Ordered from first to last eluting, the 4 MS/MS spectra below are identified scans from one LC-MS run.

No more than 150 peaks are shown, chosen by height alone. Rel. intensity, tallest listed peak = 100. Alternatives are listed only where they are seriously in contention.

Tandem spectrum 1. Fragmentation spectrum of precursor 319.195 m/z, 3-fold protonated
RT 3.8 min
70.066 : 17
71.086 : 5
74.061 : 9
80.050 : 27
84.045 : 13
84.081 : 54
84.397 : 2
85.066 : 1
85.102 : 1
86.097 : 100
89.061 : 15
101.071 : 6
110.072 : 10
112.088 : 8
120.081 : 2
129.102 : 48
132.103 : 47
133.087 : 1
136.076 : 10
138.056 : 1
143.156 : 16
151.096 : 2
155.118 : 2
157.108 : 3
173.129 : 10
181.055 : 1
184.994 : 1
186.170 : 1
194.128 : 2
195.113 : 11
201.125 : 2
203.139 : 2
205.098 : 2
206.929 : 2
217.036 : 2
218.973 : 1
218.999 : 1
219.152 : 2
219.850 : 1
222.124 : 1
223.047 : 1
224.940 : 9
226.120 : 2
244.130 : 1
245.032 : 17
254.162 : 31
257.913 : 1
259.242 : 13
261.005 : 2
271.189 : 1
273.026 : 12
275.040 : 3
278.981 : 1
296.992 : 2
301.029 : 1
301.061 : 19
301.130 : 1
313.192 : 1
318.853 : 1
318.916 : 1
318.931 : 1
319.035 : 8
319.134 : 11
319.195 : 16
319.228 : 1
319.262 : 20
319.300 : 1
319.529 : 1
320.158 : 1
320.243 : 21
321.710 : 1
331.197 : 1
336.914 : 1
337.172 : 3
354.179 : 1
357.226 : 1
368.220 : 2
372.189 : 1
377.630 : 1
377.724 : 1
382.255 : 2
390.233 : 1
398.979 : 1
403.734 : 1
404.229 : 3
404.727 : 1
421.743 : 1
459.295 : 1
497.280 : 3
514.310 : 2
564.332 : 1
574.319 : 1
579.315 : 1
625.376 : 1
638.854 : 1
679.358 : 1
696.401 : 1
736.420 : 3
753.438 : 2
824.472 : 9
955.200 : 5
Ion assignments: imm(L/I) = 86.097, imm(K-NH3) = 84.081, y1 = 132.103, b2 = 254.162, imm(P) = 70.066, parent(3+) = 319.195, imm(Q-NH3) = 84.045, b7 = 824.472, imm(R-NH3) = 112.088, imm(Q) = 101.071, b6-NH3 = 736.420, b4 = 497.280, b7-NH3(2+) = 404.229, b6-H2O(2+) = 368.220, b3 = 382.255, y2 = 203.139, b6 = 753.438, b5(2+) = 313.192, b5 = 625.376, b7-H2O(2+) = 403.734, y5 = 574.319, int DKQ = 372.189, y3 = 331.197, y4 = 459.295, b7-NH3(2+) isotope = 404.727
Hits: {"RPKDKQAL": "almost certain, 99%"}
Mods: none | Calculated mass: 954.5611 Da | Intensity explained: 47% | Bond coverage: 6 of 7 | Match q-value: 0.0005 | Residues the ladder does not order: R1-P2

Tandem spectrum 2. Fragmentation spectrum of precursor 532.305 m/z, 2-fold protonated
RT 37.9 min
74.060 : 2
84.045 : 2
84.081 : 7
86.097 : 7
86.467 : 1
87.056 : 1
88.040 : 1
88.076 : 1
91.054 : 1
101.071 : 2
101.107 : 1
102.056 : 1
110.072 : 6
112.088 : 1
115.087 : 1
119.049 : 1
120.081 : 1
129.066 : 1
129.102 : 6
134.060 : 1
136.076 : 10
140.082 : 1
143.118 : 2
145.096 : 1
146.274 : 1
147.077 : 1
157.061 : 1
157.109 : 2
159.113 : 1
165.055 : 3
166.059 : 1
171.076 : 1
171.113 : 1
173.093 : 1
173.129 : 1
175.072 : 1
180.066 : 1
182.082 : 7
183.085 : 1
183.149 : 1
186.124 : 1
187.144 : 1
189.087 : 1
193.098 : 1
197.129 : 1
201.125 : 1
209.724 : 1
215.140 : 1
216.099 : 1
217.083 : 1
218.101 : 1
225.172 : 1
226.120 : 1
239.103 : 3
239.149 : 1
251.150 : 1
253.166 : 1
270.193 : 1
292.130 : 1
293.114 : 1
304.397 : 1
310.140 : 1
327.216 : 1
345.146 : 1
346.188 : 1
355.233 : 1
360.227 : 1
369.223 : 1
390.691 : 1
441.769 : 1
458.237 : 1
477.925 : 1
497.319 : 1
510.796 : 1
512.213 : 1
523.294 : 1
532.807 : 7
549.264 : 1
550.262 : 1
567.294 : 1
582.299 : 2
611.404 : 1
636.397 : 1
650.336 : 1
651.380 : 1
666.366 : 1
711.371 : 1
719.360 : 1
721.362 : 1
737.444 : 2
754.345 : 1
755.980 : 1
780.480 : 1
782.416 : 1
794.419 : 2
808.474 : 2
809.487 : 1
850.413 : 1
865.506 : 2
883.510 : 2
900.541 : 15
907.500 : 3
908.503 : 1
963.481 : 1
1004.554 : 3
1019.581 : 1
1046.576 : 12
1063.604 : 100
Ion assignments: parent = 1063.604, imm(Y) = 136.076, y1 = 182.082, imm(L/I) = 86.097, y2 = 239.103, y8 = 907.500, b6-NH3 = 737.444, y7 = 794.419, imm(Q-NH3) = 84.045, b7-NH3 = 808.474, b8-NH3 = 865.506, imm(Q) = 101.071, imm(T) = 74.060, imm(R-NH3) = 112.088, b5-NH3 = 636.397, b5(2+) = 327.216, b4 = 497.319, y6 = 666.366, b8(2+) = 441.769, y3 = 310.140, y3-H2O = 292.130, y5 = 567.294, b2-NH3 = 253.166, parent-H2O(2+) = 523.294, b6-NH3(2+) = 369.223, y1 isotope = 183.085, b2 = 270.193, y8 isotope = 908.503
Hits: {"RLQVRTAGY": "almost certain, 99%"}
Mods: none | Calculated mass: 1062.5934 Da | Intensity explained: 61% | Bond coverage: 8 of 8 | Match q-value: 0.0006 | Residues the ladder does not order: none

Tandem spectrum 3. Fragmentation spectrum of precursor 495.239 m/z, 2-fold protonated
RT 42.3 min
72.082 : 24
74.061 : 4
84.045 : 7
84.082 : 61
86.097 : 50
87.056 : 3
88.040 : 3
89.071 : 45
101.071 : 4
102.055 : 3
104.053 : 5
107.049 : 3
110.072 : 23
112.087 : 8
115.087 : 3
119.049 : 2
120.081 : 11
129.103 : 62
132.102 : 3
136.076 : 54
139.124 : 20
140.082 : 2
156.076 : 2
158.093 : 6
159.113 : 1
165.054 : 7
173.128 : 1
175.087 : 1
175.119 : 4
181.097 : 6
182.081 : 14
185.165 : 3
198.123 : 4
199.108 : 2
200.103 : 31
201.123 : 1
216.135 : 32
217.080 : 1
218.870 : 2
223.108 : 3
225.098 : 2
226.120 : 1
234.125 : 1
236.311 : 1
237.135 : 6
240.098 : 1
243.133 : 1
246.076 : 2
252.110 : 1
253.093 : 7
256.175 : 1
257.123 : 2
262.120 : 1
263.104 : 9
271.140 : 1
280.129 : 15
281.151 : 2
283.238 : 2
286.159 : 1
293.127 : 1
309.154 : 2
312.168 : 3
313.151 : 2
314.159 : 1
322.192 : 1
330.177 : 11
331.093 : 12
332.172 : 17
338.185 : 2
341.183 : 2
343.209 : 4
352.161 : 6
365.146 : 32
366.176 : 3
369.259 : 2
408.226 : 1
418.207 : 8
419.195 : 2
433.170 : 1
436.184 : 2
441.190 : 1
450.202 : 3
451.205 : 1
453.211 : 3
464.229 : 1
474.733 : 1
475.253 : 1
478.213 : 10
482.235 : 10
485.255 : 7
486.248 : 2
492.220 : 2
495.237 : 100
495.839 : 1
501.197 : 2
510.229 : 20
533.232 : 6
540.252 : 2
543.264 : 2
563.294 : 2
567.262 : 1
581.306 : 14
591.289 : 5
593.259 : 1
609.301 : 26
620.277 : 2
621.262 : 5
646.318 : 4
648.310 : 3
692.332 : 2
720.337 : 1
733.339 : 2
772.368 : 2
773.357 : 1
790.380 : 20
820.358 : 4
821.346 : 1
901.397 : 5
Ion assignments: parent(2+) = 495.237, imm(Y) = 136.076, imm(L/I) = 86.097, b2 = 200.103, imm(V) = 72.082, imm(H) = 110.072, y7 = 790.380, y1 = 182.081, y3 = 418.207, imm(Q-NH3) = 84.045, y4 = 533.232, int DHV = 352.161, y8-NH3 = 901.397, imm(Q) = 101.071, y5 = 646.318, imm(D) = 88.040, int SIDH = 453.211, int IDH = 366.176, y7-H2O = 772.368, b3 = 257.123, y2 = 281.151, y6 = 733.339, b3-NH3 = 240.098
Hits: {"AQGSIDHVY": "almost certain, 99%"}
Mods: none | Calculated mass: 988.4614 Da | Intensity explained: 38% | Bond coverage: 7 of 8 | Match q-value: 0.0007 | Residues the ladder does not order: A1-Q2

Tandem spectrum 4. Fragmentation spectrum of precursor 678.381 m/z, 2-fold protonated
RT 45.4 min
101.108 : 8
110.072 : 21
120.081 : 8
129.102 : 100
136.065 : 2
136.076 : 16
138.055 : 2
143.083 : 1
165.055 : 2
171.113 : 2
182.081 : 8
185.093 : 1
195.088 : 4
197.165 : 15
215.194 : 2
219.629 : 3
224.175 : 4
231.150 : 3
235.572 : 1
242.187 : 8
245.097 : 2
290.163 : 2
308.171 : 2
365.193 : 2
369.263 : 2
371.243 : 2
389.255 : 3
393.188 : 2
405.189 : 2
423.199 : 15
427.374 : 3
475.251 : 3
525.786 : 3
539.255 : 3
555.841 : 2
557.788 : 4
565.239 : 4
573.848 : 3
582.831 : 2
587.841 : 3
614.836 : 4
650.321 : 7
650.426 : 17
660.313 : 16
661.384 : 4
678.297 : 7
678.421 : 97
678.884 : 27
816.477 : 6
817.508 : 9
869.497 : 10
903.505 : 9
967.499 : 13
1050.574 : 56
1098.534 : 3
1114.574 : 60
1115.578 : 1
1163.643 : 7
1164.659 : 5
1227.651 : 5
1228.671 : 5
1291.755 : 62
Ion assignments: y9 = 1114.574, y9-CH4SO = 1050.574, imm(Y) = 136.076, y8 = 967.499, y8-CH4SO = 903.505, b7 = 817.508, a1 = 101.108, y1 = 182.081, imm(F) = 120.081, b2 = 242.187, y5-NH3 = 650.321, y7-CH4SO = 816.477, y10 = 1227.651, b2-H2O = 224.175, y9(2+) = 557.788, y4 = 539.255, b10(2+) = 587.841, b3 = 389.255, y9-CH4SO(2+) = 525.786, y8-H2O(2+) = 475.251, b3-H2O = 371.243, y9 isotope = 1115.578
Hits: {"KIFSGRKPM[+15.9949]LY": "almost certain, 99%"}
Mods: oxidation on M9 | Calculated mass: 1354.7431 Da | Intensity explained: 34% | Bond coverage: 5 of 10 | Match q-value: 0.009 | Residues the ladder does not order: S4-K7, P8-L10

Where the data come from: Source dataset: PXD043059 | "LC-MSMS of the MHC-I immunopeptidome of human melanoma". The sample was sourced from Homo sapiens. Sample details: extract: MHC class I immunoprecipitated peptides. No protease was used to prepare these peptides. Instrument = orbitrap.